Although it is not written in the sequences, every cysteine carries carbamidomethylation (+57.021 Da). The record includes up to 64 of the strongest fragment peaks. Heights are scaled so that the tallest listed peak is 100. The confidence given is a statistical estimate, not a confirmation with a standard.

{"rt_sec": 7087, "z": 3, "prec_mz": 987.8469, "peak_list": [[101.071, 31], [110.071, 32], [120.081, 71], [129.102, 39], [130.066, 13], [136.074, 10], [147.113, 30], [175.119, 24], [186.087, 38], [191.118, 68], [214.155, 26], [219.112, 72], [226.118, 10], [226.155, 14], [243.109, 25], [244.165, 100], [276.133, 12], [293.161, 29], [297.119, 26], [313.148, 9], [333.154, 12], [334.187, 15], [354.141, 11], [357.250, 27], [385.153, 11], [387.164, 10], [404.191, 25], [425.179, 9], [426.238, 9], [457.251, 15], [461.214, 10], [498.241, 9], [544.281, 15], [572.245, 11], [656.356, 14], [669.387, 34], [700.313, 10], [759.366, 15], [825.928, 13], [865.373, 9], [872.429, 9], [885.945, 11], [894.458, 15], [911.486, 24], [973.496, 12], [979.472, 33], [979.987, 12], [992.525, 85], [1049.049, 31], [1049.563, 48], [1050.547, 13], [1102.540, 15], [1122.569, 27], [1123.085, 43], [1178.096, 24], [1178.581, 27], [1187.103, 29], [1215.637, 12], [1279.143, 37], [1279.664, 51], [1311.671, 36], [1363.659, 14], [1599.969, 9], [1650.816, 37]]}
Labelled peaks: 147.113 = y1 +K | 244.165 = y2 +P | 357.250 = y3 +L | 669.387 = y7 | 911.486 = y9 +QN | 656.356 = y13++ | 825.928 = y16++ +PQN | 894.458 = y17++ +H | 992.525 = y19++ +PV | 1049.049 = y20++ +L | 219.112 = b2 +AF | 276.133 = b3 +G | 404.191 = b4 +Q | 461.214 = b5 +G | 129.102 = y1-H2O | 226.155 = y2-H2O | 885.945 = y17-NH3++ | 1178.096 = y22-NH3++ | 387.164 = b4-NH3 | 572.245 = b6-NH3 | 700.313 = b7-NH3 | 191.118 = a2 | 186.087 = internal GQ | 226.118 = internal PQ | 243.109 = internal QN | 313.148 = internal PSGA | 333.154 = internal FGQ | 334.187 = internal PVH | 101.071 = imm(Q) | 110.071 = imm(H) | 120.081 = imm(F)
Sequences that fit:
- AFGQGQQFLPVHPQNPGFVQNPSGALPK selected as M+1 | 35%
- AFGQGQQ[+0.9840]FLPVHPQNPGFVQNPSGALPK | 35%
- AFGQGQ[+0.9840]QFLPVHPQNPGFVQNPSGALPK | 15%
Taxon: Homo sapiens

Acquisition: Source species: Homo sapiens. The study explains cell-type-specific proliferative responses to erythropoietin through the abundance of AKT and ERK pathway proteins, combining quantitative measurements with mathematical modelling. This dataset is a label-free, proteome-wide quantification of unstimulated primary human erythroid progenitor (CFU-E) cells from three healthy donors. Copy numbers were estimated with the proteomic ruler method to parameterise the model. Fragmentation used: HCD.